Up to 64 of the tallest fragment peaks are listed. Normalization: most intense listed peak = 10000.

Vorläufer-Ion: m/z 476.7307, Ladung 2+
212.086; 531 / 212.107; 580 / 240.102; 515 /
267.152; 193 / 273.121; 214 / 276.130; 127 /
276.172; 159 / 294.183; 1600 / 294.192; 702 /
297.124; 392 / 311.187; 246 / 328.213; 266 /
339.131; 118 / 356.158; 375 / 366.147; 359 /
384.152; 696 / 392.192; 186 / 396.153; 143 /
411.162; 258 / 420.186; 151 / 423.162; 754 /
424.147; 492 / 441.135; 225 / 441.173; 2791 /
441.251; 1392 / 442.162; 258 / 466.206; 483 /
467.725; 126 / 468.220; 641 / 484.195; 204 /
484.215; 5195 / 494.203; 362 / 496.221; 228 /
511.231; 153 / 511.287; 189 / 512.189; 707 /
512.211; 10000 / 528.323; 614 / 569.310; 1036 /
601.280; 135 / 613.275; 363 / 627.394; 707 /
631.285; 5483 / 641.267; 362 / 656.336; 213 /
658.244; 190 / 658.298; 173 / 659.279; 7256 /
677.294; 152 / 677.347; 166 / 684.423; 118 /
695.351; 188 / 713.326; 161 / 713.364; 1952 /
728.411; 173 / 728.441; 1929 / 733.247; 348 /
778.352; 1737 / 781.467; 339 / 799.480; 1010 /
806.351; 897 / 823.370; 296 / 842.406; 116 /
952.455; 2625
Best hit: QE(-h2o)GSGAFFK - medium, 70%
Measured neutral mass: 951.447 Da
Peak identities: 294.183 -> y_2; 441.251 -> y_3; 569.310 -> y_5; 656.336 -> y_6; 713.364 -> y_7; 297.124 -> b_3; 384.152 -> b_4; 441.173 -> b_5; 512.211 -> b_6; 659.279 -> b_7; 806.351 -> b_8; 276.172 -> y_2-H2O; 695.351 -> y_7-H2O; 423.162 -> b_5-H2O; 424.147 -> b_5-NH3; 494.203 -> b_6-H2O; 641.267 -> b_7-H2O; 356.158 -> a_4; 484.215 -> a_6; 631.285 -> a_7; 778.352 -> a_8; 467.725 -> precursor-H2O++; 468.220 -> precursor-NH3++; 952.455 -> precursor; 273.121 -> int(GSGA)

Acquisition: The enzyme used for digestion was trypsin. Measured on timsTOF Pro.